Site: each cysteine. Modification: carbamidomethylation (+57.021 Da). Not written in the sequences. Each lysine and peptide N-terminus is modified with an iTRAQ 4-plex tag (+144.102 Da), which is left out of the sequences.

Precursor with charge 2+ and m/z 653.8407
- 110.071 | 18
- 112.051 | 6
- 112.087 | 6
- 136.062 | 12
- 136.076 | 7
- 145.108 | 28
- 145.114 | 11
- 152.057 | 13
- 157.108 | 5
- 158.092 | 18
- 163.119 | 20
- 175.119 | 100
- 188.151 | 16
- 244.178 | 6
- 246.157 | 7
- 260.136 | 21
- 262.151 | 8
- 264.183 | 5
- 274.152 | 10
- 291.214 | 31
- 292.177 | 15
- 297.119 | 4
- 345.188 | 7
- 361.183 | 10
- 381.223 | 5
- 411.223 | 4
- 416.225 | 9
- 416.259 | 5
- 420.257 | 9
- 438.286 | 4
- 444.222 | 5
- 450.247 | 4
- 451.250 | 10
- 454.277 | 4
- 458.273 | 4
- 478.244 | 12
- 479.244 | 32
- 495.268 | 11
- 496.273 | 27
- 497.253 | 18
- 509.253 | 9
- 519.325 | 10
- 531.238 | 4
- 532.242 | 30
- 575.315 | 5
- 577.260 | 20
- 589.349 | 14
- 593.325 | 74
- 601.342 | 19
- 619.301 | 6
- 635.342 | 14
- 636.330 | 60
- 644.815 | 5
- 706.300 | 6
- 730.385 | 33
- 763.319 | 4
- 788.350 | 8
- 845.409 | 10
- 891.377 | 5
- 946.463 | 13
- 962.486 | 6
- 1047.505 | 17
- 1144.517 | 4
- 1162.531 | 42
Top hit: EAAEQDVEK
Certainty: good, 90%
Modifications: only the fixed ones
Formula: C49[13C]6H91N13[15N]2O21
Calculated mass: 1305.6656 Da
Explained intensity: 13%
Bonds covered: 6 of 8
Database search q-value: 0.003
Residues whose order the peaks leave open: E4-D6
Ion assignments:
- 110.071 | 18 "?"
- 112.051 | 6 "?"
- 112.087 | 6 "?"
- 136.062 | 12 "?"
- 136.076 | 7 "?"
- 145.108 | 28 "intact tag"
- 145.114 | 11 "?"
- 152.057 | 13 "?"
- 157.108 | 5 "?"
- 158.092 | 18 "?"
- 163.119 | 20 "?"
- 175.119 | 100 "?"
- 188.151 | 16 "?"
- 244.178 | 6 "?"
- 246.157 | 7 "a1"
- 260.136 | 21 "?"
- 262.151 | 8 "?"
- 264.183 | 5 "?"
- 274.152 | 10 "b1"
- 291.214 | 31 "y1"
- 292.177 | 15 "?"
- 297.119 | 4 "?"
- 345.188 | 7 "b2"
- 361.183 | 10 "?"
- 381.223 | 5 "?"
- 411.223 | 4 "?"
- 416.225 | 9 "b3"
- 416.259 | 5 "?"
- 420.257 | 9 "y2"
- 438.286 | 4 "?"
- 444.222 | 5 "?"
- 450.247 | 4 "?"
- 451.250 | 10 "?"
- 454.277 | 4 "?"
- 458.273 | 4 "?"
- 478.244 | 12 "?"
- 479.244 | 32 "?"
- 495.268 | 11 "?"
- 496.273 | 27 "?"
- 497.253 | 18 "?"
- 509.253 | 9 "?"
- 519.325 | 10 "y3"
- 531.238 | 4 "?"
- 532.242 | 30 "?"
- 575.315 | 5 "?"
- 577.260 | 20 "?"
- 589.349 | 14 "?"
- 593.325 | 74 "?"
- 601.342 | 19 "?"
- 619.301 | 6 "?"
- 635.342 | 14 "?"
- 636.330 | 60 "?"
- 644.815 | 5 "?"
- 706.300 | 6 "?"
- 730.385 | 33 "?"
- 763.319 | 4 "?"
- 788.350 | 8 "b6"
- 845.409 | 10 "?"
- 891.377 | 5 "?"
- 946.463 | 13 "?"
- 962.486 | 6 "y7"
- 1047.505 | 17 "?"
- 1144.517 | 4 "?"
- 1162.531 | 42 "?"

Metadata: Taxon: Mus musculus. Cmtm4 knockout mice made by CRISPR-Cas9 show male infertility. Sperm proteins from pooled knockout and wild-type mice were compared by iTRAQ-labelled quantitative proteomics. Recorded for this sample: material: sperm; itraq mix: Cmtm4 knockout and wild type. The proteins had been digested by trypsin. Spectra from Q Exactive.